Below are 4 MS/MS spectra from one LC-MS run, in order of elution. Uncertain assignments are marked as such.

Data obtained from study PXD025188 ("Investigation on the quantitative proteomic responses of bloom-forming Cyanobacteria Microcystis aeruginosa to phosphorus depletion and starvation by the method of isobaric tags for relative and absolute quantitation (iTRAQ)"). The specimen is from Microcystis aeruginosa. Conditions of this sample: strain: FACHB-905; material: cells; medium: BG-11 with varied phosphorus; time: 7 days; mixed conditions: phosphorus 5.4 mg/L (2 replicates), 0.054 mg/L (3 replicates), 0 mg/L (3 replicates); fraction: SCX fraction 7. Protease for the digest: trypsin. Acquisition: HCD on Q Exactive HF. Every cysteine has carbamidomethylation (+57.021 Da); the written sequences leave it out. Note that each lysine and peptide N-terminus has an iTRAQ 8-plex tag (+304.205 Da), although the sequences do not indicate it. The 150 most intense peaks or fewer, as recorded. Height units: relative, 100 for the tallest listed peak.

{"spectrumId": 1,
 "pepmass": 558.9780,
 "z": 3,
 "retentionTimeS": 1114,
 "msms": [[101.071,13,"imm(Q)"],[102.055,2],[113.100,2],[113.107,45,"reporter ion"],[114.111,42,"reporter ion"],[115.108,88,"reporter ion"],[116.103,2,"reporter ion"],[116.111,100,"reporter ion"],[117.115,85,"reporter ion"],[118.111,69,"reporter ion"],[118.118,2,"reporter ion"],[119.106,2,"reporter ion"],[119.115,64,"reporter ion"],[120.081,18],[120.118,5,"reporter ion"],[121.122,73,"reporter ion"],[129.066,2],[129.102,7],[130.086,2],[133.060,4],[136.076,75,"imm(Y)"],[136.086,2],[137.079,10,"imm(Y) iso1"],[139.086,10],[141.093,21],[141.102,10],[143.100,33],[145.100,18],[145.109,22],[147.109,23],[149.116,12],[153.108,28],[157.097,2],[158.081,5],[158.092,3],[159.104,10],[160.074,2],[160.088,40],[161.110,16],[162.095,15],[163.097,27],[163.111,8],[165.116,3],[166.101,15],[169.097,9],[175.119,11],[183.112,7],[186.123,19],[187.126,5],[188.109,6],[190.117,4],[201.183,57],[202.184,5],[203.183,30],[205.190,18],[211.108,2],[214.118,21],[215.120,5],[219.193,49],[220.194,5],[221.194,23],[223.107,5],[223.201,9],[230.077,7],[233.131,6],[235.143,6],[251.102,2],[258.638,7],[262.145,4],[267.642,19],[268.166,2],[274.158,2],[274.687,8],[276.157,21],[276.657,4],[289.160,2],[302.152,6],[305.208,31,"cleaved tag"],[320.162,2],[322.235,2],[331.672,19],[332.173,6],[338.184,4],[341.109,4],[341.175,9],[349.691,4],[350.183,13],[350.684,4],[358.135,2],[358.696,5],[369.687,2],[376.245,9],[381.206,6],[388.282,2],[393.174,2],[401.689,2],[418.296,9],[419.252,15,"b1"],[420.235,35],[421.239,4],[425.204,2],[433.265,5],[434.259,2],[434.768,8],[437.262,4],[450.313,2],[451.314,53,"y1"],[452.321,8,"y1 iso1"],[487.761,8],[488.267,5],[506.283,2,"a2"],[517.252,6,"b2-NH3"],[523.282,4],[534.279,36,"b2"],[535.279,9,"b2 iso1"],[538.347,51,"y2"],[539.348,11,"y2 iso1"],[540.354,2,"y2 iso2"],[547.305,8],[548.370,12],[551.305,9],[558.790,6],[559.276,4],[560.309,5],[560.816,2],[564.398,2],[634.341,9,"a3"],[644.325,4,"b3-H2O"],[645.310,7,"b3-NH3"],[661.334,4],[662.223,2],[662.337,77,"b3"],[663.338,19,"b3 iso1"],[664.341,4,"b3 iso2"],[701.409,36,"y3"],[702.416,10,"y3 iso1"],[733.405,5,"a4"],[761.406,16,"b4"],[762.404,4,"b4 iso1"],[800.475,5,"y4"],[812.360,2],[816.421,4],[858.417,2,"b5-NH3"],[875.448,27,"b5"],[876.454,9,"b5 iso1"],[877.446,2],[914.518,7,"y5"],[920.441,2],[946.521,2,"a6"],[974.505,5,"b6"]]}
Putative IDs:
1) NN(deam)QVNVYSK [about even]
2) N(deam)NQVNVYSK [about even]

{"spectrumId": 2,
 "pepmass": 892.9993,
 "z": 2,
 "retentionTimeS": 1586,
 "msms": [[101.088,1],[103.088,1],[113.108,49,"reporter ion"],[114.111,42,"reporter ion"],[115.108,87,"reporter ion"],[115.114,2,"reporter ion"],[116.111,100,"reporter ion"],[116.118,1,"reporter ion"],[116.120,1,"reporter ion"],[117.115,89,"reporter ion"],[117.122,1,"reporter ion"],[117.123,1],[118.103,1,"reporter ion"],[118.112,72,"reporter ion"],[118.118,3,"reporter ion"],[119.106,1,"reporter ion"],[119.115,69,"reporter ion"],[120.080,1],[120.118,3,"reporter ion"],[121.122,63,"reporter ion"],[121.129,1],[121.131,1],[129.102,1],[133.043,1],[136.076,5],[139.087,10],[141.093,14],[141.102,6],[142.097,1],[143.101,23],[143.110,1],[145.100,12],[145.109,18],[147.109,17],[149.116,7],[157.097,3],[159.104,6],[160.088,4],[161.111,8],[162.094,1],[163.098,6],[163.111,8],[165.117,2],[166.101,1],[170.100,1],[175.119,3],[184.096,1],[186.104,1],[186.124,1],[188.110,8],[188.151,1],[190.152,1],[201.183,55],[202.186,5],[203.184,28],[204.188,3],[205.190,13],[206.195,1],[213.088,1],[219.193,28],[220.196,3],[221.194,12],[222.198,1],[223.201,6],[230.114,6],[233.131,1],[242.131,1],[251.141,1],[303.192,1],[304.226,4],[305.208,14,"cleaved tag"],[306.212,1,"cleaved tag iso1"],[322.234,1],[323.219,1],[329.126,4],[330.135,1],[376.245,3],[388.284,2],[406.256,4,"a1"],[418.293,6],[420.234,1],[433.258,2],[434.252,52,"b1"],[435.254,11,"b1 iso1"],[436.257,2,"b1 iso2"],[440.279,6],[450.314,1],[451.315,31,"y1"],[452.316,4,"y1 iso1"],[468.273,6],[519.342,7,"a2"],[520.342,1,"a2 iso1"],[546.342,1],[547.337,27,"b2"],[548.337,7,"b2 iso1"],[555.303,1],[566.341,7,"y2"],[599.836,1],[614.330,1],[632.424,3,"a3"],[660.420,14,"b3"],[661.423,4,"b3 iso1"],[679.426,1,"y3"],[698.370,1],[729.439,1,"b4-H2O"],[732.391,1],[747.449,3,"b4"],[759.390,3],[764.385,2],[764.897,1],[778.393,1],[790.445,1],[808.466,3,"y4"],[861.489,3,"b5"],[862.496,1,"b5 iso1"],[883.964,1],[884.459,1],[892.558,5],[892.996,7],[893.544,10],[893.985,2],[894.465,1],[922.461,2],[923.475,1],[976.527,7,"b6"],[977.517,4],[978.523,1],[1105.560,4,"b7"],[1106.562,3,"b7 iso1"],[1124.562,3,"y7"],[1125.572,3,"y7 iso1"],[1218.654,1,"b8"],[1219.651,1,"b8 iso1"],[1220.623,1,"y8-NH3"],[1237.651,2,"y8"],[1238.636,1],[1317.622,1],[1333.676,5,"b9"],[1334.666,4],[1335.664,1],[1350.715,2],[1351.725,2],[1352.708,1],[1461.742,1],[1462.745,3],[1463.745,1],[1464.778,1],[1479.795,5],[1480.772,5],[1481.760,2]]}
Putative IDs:
1) ELLSNDELDK picked at isotope +1 [almost certain]
Share of listed intensity explained: 64%
Residues the ladder does not order: none

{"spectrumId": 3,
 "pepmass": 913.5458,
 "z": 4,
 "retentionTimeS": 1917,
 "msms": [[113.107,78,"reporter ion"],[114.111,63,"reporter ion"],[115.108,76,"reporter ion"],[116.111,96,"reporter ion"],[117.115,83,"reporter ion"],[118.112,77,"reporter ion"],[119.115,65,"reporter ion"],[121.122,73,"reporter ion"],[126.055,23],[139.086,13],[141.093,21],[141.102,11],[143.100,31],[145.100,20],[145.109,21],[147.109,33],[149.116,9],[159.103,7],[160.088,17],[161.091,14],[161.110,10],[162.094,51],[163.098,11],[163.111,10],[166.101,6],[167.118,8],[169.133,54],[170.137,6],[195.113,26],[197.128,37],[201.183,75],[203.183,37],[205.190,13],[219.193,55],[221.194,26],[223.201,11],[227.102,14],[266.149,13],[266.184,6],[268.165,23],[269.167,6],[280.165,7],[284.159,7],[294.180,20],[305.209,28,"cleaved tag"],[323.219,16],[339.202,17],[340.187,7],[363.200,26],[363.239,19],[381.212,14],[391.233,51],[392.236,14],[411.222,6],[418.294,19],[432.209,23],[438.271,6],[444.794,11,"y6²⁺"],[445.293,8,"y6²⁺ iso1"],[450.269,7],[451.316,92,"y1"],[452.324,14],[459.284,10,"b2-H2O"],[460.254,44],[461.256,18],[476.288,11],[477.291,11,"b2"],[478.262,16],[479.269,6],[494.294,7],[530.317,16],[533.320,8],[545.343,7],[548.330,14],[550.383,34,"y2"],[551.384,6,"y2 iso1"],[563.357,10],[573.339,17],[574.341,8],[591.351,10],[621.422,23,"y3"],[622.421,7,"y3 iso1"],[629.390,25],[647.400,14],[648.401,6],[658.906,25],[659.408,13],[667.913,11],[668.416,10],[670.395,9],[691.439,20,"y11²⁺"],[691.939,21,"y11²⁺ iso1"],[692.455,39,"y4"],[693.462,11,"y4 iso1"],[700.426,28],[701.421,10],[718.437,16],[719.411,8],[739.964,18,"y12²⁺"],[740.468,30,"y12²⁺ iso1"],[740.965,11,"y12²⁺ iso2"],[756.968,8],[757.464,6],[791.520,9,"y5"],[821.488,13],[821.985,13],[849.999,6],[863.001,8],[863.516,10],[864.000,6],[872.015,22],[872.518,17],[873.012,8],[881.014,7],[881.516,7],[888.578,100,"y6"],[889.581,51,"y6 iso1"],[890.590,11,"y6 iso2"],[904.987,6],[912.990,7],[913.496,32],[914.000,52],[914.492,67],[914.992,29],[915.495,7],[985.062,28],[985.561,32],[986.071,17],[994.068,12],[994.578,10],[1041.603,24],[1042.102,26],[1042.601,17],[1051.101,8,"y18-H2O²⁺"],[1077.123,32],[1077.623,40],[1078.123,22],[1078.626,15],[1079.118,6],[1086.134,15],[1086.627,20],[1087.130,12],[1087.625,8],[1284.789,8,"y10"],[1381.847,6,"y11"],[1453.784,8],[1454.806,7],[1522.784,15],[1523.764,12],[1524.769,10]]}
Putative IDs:
1) TATAAPSKPVETPEIAPPPVSIPVAAVK [highly likely]
Precursor mass error: +3.1 ppm
Share of listed intensity explained: 36%
Residues the ladder does not order: T1-A2, T3-A16, P19-I22

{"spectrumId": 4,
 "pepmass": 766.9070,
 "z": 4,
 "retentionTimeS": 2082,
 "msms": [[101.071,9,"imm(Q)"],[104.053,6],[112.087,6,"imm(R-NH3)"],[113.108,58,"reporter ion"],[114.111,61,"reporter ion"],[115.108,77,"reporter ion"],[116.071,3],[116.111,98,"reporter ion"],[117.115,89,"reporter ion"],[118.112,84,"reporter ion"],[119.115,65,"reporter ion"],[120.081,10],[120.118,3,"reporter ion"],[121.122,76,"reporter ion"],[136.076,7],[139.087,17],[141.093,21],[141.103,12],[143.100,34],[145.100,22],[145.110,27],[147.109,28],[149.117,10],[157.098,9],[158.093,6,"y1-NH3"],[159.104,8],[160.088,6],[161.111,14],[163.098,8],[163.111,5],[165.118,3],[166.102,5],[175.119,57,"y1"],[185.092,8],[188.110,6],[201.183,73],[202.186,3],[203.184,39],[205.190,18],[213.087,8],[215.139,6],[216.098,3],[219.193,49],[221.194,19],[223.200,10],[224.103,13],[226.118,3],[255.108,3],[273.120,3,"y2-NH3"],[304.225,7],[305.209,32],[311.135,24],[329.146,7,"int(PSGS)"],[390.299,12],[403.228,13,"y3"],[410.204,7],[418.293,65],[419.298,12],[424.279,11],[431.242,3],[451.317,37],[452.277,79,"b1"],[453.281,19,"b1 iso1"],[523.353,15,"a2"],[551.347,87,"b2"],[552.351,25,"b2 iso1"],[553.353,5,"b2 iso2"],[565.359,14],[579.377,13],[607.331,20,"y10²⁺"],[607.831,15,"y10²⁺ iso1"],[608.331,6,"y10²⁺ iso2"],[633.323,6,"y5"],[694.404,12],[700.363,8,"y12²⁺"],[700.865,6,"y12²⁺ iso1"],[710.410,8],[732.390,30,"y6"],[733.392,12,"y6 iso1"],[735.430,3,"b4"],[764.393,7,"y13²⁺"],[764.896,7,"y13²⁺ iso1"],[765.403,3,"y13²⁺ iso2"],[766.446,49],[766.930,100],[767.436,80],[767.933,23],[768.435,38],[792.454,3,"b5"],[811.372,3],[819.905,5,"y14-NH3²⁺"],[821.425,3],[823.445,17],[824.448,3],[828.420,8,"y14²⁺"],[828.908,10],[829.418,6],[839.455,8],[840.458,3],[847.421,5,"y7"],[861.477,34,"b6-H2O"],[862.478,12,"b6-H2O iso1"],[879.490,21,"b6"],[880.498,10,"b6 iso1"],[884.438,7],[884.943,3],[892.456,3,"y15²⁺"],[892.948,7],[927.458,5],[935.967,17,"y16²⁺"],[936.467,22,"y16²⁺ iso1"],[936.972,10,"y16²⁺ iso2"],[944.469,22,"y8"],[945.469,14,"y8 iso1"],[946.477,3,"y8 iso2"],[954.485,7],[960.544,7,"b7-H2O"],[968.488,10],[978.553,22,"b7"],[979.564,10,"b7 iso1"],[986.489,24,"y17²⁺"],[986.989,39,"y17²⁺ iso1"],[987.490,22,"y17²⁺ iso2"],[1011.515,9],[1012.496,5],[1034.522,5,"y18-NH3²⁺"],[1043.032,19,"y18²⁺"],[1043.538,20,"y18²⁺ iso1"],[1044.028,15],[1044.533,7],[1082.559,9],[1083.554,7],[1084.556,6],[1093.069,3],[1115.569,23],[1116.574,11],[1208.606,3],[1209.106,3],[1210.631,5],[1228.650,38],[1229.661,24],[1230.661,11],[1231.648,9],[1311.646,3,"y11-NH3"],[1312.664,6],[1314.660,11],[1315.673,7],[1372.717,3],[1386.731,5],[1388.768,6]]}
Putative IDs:
1) FVPSGSVITSQQQADRLPDVTEIDR picked at isotope +2 [almost certain]
Share of listed intensity explained: 51%
Residues the ladder does not order: P3-S4, A14-D15, R16-L17, T21-E22, I23-D24